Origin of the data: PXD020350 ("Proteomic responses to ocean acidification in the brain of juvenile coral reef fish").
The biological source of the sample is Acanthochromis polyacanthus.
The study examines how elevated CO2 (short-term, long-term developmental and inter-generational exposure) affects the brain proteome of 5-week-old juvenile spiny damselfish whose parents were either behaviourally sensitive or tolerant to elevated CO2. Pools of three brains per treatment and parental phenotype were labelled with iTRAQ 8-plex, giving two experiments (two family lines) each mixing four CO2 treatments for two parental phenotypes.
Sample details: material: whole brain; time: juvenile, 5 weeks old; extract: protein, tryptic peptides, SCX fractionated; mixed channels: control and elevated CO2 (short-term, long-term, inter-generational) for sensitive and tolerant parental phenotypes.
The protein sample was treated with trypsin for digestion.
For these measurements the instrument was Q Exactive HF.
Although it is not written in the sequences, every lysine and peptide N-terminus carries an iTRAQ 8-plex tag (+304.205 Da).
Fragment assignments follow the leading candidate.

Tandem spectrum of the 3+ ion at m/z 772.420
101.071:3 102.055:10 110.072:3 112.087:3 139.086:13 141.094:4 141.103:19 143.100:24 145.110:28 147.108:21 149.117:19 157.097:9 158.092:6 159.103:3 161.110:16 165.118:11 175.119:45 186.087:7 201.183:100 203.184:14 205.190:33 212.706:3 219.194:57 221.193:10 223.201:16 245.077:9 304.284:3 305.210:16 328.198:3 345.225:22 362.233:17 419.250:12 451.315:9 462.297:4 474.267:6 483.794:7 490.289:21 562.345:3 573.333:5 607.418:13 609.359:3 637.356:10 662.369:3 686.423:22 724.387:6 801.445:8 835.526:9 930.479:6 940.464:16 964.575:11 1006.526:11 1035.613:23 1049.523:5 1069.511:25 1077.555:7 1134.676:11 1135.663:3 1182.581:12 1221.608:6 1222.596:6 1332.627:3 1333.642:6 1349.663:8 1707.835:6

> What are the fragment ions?
101.07 [immonium Q], 102.06 [immonium E], 112.09 [immonium R-NH3], 158.09 [y(1)-NH3], 175.12 [y(1)], 305.21 [tag ion], 328.20 [y(3)-NH3], 345.23 [y(3)], 419.25 [b(1)], 474.27 [y(4)], 483.79 [b(3)++], 573.33 [y(5)], 686.42 [y(6)], 801.45 [y(7)], 930.48 [y(8)], 1077.56 [y(9)], 1221.61 [y(11)], 1332.63 [y(12)-NH3], 1349.66 [y(12)]

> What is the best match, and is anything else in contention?
NKDQGSFEDIVEGLR (prob. 99%)
Apparently also in the isolation window: GQFSTDELVAEVEKR [z=3] - 490.29 [b(2)], 607.42 [y(2)], 637.36 [b(3)], 724.39 [b(4)], 835.53 [y(4)], 940.46 [b(6)], 964.58 [y(5)], 1035.61 [y(6)], 1069.51 [b(7)], 1134.68 [y(7)]